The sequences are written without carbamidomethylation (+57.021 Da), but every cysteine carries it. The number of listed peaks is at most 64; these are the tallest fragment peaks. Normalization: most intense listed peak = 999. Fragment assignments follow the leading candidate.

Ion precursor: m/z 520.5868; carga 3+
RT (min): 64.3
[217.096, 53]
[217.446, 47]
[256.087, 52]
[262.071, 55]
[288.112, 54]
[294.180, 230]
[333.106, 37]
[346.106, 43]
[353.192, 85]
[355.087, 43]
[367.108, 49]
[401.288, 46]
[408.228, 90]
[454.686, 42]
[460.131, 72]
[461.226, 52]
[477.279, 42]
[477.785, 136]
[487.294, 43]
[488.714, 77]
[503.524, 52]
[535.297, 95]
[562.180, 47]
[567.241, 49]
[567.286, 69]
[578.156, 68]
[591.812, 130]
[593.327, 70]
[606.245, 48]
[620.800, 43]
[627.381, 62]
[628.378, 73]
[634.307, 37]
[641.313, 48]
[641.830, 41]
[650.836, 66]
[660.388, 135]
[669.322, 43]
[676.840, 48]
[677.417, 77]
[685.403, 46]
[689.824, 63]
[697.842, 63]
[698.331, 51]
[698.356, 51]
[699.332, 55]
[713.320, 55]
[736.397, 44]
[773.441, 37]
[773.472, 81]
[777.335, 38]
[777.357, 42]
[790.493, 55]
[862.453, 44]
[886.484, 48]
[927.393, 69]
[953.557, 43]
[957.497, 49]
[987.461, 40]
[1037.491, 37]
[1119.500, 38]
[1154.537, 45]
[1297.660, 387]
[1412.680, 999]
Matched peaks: 1412.68 (y11) | 1297.66 (y10) | 294.18 (y2) | 660.39 (y5-NH3) | 591.81 (y9 2+) | 408.23 (y3) | 773.47 (y6-NH3) | 677.42 (y5) | 460.13 (int(DDND)) | 697.84 (y11-H2O 2+) | 790.49 (y6) | 698.33 (b11-H2O 2+) | 953.56 (y7) | 477.28 (y7 2+)
Assignment: FDDNDYLRINFK (prob. 99%)
Modifications: none
Precursor mass error: -1.9 ppm
Matched intensity: 48%
Bonds covered: 8 of 11
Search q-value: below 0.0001
Measured neutral mass: 1558.739 Da

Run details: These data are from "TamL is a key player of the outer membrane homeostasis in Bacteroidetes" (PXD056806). Sample species: Flavobacterium johnsoniae. Conditions of this sample: medium: CYE medium. The digest was prepared with trypsin. Instrument: timsTOF Pro.